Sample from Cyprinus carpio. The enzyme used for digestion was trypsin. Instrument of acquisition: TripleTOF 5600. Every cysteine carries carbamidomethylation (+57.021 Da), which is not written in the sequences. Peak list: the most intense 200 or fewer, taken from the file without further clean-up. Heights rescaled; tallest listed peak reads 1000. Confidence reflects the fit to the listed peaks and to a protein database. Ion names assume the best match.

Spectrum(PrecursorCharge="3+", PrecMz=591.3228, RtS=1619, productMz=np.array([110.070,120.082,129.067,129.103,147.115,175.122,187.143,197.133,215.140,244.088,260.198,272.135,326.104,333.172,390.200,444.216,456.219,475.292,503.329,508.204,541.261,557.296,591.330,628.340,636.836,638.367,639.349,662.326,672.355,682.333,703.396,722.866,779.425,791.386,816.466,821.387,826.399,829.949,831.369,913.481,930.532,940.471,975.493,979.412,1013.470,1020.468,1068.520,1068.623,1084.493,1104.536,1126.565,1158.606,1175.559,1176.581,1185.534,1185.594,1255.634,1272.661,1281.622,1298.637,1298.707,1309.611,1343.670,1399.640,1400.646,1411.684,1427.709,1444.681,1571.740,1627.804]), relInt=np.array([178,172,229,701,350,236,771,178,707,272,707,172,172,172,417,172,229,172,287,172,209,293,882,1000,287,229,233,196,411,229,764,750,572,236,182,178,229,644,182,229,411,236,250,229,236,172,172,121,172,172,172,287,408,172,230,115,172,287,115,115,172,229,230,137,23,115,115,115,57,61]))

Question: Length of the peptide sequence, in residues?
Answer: Its length is 16 residues.

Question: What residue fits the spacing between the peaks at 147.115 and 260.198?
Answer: Subtraction gives 113.083, which matches the residue mass of leucine or isoleucine (L/I) (113.084).

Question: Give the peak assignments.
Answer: 147.115 [y1], 260.198 [y2], 503.329 [y4], 703.396 [y6], 930.532 [y8], 1158.606 [y10], 1272.661 [y11], 636.836 [y11 2+], 1343.670 [y12], 672.355 [y12 2+], 722.866 [y13 2+], 779.425 [y14 2+], 829.949 [y15 2+], 215.140 [b2], 129.103 [y1-H2O], 913.481 [y8-NH3], 1255.634 [y11-NH3], 1427.709 [y13-NH3], 197.133 [b2-H2O], 187.143 [a2], 591.330 [prec 3+], 456.219 [internal-NNNI]

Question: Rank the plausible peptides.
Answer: ITITANNNNIAEKDIK - very strong

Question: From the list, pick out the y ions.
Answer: y1, y2, y4, y6, y8, y10, y11, y12, y13, y14 and y15.

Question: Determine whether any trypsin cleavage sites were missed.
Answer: The peptide has 1, after K13.

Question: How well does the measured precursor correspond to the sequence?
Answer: A theoretical m/z of 591.3231 puts the error at -0.6 ppm.

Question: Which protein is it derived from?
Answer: Ig-like domain-containing protein (A0A8C2AY53), residues 303 to 318; it is shared, with other genes numbering 3.